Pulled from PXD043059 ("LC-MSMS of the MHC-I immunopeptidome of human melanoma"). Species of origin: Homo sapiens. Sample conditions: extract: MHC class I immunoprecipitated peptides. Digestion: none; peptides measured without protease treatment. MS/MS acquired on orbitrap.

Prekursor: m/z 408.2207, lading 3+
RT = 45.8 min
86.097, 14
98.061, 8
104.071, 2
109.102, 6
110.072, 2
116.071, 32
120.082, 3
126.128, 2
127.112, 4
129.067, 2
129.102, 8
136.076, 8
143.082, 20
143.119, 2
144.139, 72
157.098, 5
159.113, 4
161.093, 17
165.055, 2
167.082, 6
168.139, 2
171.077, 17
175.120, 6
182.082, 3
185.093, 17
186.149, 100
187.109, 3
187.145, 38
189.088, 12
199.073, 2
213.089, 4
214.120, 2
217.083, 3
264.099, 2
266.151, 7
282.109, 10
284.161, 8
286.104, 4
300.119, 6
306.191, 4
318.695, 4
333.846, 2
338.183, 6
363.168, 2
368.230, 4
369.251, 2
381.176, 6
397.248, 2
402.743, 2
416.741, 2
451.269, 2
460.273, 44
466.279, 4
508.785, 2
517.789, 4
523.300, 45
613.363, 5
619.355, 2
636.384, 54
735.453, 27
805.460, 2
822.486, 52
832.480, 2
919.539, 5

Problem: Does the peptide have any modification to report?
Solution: No, none.

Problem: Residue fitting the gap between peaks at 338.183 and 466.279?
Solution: With a residue mass of 128.095, lysine (K) matches the gap of 128.096.

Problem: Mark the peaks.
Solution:
y5	636.38
y7	822.49
y4	523.30
y8++	460.27
y6	735.45
b2-H2O	171.08
int. PS	185.09
a2	161.09
immonium L/I	86.10
b2	189.09
int. DPS-H2O	282.11
immonium Y	136.08
int. PSV	284.16
int. PSV-H2O	266.15
int. PS-H2O	167.08
int. DPS	300.12
y1	175.12
y2	338.18
int. PS-CO	157.10
y8	919.54
int. DP	213.09
int. SV-CO	159.11
b3-H2O	286.10
y9++	517.79
y5++	318.70
y3	466.28
y6++	368.23
int. TD	217.08
int. SV	187.11
y5-NH3	619.36
int. PSVL	397.25
y9-H2O++	508.79
y8-H2O++	451.27
y7-NH3	805.46
int. TD-H2O	199.07
y7-H2O++	402.74

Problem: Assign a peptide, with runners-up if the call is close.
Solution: STDPSVLGKYR
Assignment confidence: confident, 99%